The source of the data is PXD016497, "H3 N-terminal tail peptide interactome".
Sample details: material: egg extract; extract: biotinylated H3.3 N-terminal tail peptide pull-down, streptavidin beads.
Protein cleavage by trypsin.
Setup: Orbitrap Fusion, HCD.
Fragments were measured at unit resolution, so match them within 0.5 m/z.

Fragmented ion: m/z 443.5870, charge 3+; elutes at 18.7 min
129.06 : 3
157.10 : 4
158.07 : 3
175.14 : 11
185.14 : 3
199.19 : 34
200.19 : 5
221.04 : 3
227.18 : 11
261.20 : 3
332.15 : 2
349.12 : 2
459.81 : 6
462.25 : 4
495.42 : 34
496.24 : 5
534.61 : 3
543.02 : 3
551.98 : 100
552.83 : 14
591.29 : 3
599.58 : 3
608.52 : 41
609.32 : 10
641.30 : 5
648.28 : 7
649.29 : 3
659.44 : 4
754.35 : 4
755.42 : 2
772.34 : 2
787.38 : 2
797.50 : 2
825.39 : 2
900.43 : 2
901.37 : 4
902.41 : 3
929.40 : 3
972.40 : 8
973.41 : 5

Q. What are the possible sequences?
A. ILIANRGEIACR (confidence 0.99)

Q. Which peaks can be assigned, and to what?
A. y1-H2O = 157.10, y1 = 175.14, a2 = 199.19, b2 = 227.18, y2-NH3 = 261.20, y3 = 349.12, y8++ = 459.81, y4 = 462.25, y9++ = 495.42, y10++ = 551.98, y5 = 591.29, y11++ = 608.52, y6 = 648.28, y6 13C = 649.29

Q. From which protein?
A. Propionyl-CoA carboxylase alpha chain, mitochondrial (pcca.L, A0A1L8HH71), residues 62 to 73.

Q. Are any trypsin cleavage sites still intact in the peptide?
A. 1 left uncut: after R6.

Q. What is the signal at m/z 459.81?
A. At m/z 459.81 the ion is y8++, which denotes the last 8 residues (NRGEIACR), charge 2+.